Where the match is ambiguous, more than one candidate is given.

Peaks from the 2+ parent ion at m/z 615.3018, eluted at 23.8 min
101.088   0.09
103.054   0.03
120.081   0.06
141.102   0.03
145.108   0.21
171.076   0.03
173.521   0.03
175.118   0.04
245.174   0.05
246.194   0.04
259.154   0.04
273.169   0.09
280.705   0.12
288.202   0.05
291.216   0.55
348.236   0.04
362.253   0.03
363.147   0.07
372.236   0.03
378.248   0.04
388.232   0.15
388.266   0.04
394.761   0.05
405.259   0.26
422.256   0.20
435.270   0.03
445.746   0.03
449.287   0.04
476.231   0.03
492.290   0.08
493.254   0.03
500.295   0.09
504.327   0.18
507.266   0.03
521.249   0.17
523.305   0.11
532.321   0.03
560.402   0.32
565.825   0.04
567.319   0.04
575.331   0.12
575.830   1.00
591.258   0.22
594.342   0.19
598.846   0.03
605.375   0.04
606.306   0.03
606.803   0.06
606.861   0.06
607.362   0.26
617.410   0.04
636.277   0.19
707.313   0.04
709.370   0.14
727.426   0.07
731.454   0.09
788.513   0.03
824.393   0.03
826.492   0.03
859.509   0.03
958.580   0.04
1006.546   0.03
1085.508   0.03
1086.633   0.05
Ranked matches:
1. [iTRAQ4plex]-NFDDATMK[iTRAQ4plex] [99%]
PTMs: an iTRAQ 4-plex tag on the N-terminus and an iTRAQ 4-plex tag on K8; Molecular formula: C47[13C]6H84N12[15N]2O17S; Precursor error: -9.0 ppm; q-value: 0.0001; From protein: Calponin-2 (CNN2, Q99439); Taxon: Homo sapiens; Observed mass: 1228.589 Da
Peak assignments: y1 291.216; y2 422.256; y3 523.305; y4 594.342; y5 709.370; y6 824.393; b1 259.154; b3 521.249; b4 636.277; b5 707.313; a3 493.254; prec-H2O^2+ 606.306; immonium F 120.081; intact tag 145.108

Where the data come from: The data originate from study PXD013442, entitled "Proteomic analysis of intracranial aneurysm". Sample: Homo sapiens. Sample details: material: brain vessel tissue; groups in itraq mix: control and three intracranial aneurysm subgroups (pooled). Enzyme used for proteolysis: trypsin. Setup: LTQ Orbitrap, HCD.